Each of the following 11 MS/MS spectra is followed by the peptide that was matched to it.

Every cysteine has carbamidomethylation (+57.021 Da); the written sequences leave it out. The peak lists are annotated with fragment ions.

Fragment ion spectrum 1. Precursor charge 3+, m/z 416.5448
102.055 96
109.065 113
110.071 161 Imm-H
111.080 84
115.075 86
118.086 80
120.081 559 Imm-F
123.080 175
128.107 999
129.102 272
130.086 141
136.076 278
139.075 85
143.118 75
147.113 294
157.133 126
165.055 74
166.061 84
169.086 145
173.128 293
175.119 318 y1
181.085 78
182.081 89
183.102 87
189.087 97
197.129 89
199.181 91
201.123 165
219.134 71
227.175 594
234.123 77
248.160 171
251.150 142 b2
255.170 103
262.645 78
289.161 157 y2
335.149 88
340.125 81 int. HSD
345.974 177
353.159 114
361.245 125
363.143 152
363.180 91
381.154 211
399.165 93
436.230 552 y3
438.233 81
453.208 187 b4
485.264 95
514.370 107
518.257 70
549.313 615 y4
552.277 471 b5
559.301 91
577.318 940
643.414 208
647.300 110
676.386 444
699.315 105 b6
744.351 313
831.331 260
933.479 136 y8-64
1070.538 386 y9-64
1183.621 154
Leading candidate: IHSDVM[Oxidation]LFNR
How sure: 99%

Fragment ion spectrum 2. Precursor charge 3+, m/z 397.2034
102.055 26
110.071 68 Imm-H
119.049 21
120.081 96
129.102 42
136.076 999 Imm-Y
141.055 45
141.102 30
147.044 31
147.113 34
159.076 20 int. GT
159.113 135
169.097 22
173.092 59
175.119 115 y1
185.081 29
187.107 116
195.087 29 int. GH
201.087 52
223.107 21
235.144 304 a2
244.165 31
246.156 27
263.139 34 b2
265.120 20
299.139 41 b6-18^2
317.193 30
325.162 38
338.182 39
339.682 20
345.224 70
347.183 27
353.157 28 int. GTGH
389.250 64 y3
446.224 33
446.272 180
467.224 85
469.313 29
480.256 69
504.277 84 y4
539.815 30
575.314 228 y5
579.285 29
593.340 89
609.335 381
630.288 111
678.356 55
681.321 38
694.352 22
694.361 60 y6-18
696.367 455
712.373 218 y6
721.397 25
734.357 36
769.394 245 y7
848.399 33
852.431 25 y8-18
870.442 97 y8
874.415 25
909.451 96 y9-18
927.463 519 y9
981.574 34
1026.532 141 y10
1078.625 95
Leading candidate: YVGTGHADLTR
How sure: 99%

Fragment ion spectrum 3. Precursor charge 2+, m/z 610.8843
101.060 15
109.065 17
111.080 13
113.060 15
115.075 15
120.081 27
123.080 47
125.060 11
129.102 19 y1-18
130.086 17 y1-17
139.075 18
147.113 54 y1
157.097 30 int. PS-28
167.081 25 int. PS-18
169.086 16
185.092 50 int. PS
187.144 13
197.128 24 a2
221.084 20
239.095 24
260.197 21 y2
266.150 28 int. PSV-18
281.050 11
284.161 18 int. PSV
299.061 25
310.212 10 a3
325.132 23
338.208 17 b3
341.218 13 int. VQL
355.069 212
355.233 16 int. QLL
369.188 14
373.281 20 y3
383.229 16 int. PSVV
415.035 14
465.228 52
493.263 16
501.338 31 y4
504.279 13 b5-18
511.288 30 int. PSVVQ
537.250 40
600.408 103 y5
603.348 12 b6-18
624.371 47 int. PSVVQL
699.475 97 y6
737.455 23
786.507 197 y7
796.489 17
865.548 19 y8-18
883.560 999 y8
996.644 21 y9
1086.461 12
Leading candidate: [Gln->pyro-Glu]-QILPSVVQLLK
How sure: 99%

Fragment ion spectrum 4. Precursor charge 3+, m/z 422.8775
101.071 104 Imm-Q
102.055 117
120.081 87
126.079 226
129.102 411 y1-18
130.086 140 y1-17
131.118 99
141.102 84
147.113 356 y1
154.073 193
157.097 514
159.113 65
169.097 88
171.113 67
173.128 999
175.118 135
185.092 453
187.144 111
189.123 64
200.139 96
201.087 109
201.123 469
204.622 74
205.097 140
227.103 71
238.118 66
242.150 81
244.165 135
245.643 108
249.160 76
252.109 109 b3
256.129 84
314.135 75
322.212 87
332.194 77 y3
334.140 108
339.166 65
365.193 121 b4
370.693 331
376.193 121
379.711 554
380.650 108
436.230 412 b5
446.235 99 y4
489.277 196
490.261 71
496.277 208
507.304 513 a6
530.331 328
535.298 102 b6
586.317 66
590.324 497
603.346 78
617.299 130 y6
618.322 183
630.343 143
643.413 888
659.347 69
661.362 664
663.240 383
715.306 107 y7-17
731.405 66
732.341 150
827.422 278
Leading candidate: GGHLAVDGNNGQK
How sure: 90%

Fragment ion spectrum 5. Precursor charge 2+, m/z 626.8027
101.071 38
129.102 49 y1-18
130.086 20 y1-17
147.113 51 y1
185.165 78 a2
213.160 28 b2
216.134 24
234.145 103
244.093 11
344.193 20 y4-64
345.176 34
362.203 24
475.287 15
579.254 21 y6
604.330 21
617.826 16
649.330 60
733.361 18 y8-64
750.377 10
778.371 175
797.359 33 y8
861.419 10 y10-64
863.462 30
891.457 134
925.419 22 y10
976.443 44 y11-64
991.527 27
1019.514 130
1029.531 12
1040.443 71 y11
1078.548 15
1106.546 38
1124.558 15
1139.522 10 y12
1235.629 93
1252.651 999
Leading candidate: IVDGAFAGNGGM[Oxidation]K
How sure: 90%

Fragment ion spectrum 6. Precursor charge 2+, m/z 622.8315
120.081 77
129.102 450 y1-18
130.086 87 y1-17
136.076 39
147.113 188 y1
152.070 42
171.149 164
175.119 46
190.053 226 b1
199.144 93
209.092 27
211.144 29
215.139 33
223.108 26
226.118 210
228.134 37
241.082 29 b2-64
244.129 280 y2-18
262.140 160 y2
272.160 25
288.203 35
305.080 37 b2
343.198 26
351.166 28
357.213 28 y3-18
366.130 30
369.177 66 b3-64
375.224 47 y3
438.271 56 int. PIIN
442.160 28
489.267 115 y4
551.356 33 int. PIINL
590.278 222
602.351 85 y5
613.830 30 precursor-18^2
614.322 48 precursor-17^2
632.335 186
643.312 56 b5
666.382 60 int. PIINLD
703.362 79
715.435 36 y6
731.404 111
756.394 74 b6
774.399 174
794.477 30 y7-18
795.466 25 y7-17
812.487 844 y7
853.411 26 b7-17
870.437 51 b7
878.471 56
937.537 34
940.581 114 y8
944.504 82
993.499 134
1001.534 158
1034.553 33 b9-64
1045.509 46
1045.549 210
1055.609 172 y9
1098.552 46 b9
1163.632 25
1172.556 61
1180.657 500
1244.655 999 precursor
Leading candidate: [Acetyl]-M[Oxidation]DKPIINLDK
How sure: 99%

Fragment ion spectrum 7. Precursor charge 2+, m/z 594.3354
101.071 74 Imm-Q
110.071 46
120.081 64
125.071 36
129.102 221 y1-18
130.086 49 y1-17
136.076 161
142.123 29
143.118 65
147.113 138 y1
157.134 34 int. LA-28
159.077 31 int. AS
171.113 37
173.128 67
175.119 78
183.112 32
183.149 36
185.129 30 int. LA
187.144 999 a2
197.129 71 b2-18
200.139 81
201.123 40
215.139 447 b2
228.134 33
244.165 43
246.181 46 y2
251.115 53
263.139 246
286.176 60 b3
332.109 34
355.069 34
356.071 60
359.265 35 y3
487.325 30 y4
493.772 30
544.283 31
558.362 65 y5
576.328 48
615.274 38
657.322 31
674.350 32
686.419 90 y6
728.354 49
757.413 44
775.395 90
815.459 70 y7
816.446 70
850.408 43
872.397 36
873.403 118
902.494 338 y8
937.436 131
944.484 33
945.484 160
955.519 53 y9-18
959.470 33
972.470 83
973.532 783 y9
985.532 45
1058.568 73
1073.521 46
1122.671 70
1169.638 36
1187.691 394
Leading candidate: TLASEQAQIVK
How sure: 99%

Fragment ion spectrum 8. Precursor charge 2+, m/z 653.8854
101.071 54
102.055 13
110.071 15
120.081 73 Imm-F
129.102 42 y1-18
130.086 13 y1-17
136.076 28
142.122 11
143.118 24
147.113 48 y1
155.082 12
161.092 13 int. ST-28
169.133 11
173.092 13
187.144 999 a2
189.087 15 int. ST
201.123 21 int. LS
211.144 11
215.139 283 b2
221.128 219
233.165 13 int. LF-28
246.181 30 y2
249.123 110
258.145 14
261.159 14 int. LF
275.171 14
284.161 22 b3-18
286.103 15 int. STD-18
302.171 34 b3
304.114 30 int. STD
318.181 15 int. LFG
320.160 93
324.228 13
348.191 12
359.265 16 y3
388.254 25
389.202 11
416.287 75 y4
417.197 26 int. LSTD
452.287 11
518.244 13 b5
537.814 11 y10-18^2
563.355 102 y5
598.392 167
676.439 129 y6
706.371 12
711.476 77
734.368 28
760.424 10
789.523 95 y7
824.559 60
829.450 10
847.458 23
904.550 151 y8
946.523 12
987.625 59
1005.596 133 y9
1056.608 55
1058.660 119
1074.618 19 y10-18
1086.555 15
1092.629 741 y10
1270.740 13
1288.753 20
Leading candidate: TLSTDILFGLVK
How sure: 99%

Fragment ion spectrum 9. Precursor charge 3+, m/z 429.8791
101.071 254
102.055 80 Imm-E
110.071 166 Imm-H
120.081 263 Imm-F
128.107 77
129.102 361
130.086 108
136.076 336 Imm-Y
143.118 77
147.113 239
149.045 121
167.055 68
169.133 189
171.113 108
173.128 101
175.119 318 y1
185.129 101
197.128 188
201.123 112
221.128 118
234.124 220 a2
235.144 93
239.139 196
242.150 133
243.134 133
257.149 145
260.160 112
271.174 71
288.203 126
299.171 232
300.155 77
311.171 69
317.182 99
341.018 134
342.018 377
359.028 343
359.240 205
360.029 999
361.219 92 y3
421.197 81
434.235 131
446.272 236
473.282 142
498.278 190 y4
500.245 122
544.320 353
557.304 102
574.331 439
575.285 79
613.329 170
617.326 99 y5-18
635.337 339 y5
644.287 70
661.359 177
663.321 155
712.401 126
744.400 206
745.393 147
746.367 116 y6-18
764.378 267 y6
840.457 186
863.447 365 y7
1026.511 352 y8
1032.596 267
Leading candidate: NFYVEHHSVR
How sure: 99%

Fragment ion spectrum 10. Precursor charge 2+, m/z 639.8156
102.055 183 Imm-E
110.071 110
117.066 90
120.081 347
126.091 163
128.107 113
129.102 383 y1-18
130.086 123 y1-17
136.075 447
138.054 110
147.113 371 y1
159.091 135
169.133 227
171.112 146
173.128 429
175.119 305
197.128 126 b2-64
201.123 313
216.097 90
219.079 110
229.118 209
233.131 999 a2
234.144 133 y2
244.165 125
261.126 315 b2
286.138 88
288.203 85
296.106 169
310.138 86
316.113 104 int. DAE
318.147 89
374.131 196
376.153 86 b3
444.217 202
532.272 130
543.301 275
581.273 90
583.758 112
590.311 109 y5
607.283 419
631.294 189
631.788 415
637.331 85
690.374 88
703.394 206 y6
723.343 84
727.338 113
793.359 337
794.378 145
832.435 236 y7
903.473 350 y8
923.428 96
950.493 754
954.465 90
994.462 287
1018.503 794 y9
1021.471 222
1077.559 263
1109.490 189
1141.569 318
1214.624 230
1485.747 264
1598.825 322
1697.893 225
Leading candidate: M[Oxidation]LDAELENISK
How sure: 99%

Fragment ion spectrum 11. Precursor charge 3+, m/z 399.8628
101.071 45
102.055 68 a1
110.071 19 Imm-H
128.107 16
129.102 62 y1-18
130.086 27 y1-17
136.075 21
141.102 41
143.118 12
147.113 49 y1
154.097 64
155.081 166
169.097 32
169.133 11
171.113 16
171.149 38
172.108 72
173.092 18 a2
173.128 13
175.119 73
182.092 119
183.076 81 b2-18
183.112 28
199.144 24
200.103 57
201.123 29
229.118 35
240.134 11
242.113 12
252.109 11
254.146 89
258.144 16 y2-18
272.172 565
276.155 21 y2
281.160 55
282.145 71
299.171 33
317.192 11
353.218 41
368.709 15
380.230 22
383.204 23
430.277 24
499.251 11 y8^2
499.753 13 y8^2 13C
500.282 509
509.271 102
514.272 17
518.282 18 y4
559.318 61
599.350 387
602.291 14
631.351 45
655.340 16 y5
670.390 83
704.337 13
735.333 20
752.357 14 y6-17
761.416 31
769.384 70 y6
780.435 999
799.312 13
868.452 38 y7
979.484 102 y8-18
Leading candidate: EAEVNHIEEK
How sure: 90%

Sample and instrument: This sample is of Nicotiana benthamiana origin. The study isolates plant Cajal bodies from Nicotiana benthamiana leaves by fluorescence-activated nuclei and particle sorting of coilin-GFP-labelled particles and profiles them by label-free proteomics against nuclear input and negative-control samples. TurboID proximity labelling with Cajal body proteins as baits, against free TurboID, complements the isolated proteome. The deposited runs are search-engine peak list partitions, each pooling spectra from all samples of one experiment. The digestion used trypsin. Fragment peaks have been charge-reduced to 1+ wherever their charge could be determined.